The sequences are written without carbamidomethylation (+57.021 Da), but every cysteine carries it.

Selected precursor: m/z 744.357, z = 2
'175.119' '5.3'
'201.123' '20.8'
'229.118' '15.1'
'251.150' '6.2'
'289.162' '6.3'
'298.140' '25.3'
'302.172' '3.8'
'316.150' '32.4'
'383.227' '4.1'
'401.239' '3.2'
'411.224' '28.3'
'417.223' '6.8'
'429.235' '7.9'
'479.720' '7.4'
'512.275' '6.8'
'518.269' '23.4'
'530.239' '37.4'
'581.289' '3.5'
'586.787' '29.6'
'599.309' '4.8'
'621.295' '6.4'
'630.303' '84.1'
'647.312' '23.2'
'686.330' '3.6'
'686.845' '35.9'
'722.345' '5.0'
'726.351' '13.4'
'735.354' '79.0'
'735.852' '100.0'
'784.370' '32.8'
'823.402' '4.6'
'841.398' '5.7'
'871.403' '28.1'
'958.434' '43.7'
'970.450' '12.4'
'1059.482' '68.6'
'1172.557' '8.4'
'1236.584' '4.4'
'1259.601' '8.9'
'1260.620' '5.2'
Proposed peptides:
#1 DLSITSSHETQNR (confidence 0.99)
Share of listed intensity explained: 95%
Observed mass: 1486.699 Da
Peak annotations: [(175.119, "y1"), (201.123, "a2"), (229.118, "b2"), (289.162, "y2"), (298.140, "b3-H2O"), (302.172, "int. SIT"), (316.150, "b3"), (401.239, "a4"), (411.224, "b4-H2O"), (417.223, "y3"), (429.235, "b4"), (479.720, "y8++"), (512.275, "b5-H2O"), (518.269, "y4"), (530.239, "y9++"), (586.787, "y10++"), (599.309, "b6-H2O"), (621.295, "y11-H2O++"), (630.303, "y11++"), (647.312, "y5"), (686.330, "b7-H2O"), (686.845, "y12++"), (735.354, "precursor-H2O++"), (735.852, "precursor-NH3++"), (784.370, "y6"), (823.402, "b8-H2O"), (841.398, "b8"), (871.403, "y7"), (958.434, "y8"), (970.450, "b9"), (1059.482, "y9"), (1172.557, "y10"), (1259.601, "y11")]

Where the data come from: The sample: run type: standard. Fragmentation used: HCD. The sample consists of synthetic peptides.